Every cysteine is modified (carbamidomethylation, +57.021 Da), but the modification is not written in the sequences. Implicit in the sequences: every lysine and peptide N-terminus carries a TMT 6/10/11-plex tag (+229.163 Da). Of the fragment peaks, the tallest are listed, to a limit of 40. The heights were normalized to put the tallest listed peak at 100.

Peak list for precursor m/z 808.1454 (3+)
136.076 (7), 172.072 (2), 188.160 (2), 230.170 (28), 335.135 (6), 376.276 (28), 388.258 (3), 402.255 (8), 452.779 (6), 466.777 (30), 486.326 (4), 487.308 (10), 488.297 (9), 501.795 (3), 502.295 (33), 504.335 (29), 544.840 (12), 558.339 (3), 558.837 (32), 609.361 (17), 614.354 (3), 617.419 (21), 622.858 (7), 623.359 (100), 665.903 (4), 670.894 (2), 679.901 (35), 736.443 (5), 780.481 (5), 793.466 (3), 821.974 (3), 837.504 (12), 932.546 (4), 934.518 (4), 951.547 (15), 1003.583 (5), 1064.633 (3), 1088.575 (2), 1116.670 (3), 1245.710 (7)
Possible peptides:
1. SKEEALELINGYIQK (firm)
Modified residues: only the fixed ones | Molecular formula: C101[13C]12H187N22[15N]3O32 | Precursor mass error: +2.3 ppm | Share of listed intensity explained: 87% | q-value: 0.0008 | Protein's organism: Mus musculus
Ion assignments:
b7²⁺	623.359
b8²⁺	679.901
b5²⁺	502.295
b6²⁺	558.837
b4²⁺	466.777
y2	504.335
whole tag	230.170
y1	376.276
y3	617.419
y6	951.547
y5	837.504
y2-NH3	487.308
b3²⁺	402.255
imm Y	136.076
b7	1245.710
internal NGY	335.135
b9²⁺	736.443
y4	780.481
b5	1003.583
b4	932.546
y2-H2O	486.326
y6-NH3	934.518
b10²⁺	793.466
y7	1064.633
b11²⁺	821.974
b6	1116.670
b7-H2O²⁺	614.354
b8-H2O²⁺	670.894
internal NG	172.072

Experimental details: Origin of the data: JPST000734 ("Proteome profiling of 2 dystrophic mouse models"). The material is from Mus musculus. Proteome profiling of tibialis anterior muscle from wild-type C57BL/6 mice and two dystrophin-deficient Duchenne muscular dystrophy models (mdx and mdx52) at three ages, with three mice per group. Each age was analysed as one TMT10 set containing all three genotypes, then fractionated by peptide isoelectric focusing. Experimental condition: strain: C57BL/6 background; material: tibialis anterior muscle; health: mixed: healthy and Duchenne muscular dystrophy models; time: 16 weeks of age; multiplexed genotypes: wild type, mdx, mdx52 (3 mice each); fraction: IEF fraction 70. The peptides result from digestion with trypsin. How were the spectra acquired? On Q Exactive, using HCD.